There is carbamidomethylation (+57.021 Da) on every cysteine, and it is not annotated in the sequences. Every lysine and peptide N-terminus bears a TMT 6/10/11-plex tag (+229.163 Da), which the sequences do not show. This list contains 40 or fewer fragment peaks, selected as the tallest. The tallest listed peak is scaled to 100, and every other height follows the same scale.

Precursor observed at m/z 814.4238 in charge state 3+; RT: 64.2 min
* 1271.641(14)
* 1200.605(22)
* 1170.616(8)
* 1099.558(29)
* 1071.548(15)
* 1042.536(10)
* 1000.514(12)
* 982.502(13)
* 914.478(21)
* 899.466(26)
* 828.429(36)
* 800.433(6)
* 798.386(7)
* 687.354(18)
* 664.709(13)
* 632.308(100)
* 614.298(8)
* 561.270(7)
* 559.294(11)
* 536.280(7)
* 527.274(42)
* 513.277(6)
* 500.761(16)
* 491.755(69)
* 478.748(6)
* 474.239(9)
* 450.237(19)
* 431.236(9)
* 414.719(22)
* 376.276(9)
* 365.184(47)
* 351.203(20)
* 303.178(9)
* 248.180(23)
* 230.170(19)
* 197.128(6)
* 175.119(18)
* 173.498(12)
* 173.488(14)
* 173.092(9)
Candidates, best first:
- EDSAPVATAVATGQVQQQQQR (firm)
Modifications: only the fixed ones
Calculated monoisotopic mass: 2440.2509 Da
Intensity explained: 57%
Cleavages seen: 17 of 20
Neutral mass: 2440.250 Da
Order not fixed by the main ion series: E1-D2, P5-V6, V15-Q16
Peak identities:
175.119,y1
303.178,y2
431.236,y3
559.294,y4
687.354,y5
914.478,y7
1042.536,y8
1099.558,y9
1200.605,y10
1271.641,y11
474.239,b2
561.270,b3
632.308,b4
828.429,b6
899.466,b7
1000.514,b8
1071.548,b9
1170.616,b10
798.386,y6-NH3
614.298,b4-H2O
982.502,b8-H2O
800.433,a6
173.092,internal AT
197.128,internal PV
230.170,intact tag

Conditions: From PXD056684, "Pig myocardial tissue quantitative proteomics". The material is from Sus scrofa domesticus. The sample: strain: Large White; material: myocardial tissue. Protease: trypsin. Instrument and fragmentation method: Orbitrap Fusion, HCD.